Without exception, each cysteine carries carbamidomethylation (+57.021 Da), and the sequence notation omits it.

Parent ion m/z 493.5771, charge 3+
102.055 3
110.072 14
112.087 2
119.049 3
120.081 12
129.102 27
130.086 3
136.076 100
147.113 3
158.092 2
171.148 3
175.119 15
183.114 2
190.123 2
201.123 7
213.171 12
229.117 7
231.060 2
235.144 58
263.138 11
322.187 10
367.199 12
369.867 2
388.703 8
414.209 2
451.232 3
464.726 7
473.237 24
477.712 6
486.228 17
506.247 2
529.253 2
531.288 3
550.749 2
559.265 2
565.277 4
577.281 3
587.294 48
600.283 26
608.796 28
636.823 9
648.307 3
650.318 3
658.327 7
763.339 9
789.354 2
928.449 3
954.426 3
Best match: none found
Measured neutral mass: 1477.709 Da

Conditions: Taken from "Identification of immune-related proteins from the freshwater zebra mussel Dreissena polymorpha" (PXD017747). In terms of species, the sample is from Dreissena polymorpha. The protease here was trypsin. Spectra from Q Exactive HF.